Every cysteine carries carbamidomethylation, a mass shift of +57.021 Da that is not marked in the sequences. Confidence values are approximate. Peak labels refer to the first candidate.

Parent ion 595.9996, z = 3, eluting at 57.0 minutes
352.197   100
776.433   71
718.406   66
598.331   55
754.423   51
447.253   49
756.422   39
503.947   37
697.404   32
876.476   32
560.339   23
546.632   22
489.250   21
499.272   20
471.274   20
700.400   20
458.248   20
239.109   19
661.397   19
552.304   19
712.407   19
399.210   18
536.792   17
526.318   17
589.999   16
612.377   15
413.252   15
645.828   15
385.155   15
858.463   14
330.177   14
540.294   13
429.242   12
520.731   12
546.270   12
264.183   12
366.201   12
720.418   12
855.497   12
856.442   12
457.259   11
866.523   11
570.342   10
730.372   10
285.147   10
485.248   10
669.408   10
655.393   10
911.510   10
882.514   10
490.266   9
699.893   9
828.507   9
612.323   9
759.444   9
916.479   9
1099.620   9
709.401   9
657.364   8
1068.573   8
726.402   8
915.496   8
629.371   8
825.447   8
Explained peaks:
| m/z | ion |
|---|---|
| 447.253 | y5 |
| 560.339 | y6 |
| 661.397 | y7 |
| 718.406 | y8 |
| 876.476 | y10 |
| 352.197 | b3 |
| 499.272 | b4 |
| 598.331 | b5 |
| 697.404 | b6 |
| 754.423 | b7 |
| 1068.573 | b11 |
| 429.242 | y5-H2O |
| 700.400 | y8-H2O |
| 858.463 | y10-H2O |
| 915.496 | y11-H2O |
| 916.479 | y11-NH3 |
| 458.248 | y11-H2O^2+ |
| 536.792 | y13-NH3^2+ |
| 709.401 | y16-NH3^2+ |
| 471.274 | a4 |
| 570.342 | a5 |
| 669.408 | a6 |
| 589.999 | precursor-H2O^3+ |
| 485.248 | internal THFV |
Peptide call: ITHFVVGVGTGGTISGVGK
Posterior probability: 0.99
PTMs: none
Chemical formula: C80H132N22O24

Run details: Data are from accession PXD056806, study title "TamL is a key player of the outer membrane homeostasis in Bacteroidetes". organism=Flavobacterium johnsoniae. Experimental condition: medium: CYE medium. Digested with trypsin. The peptides were measured on timsTOF Pro.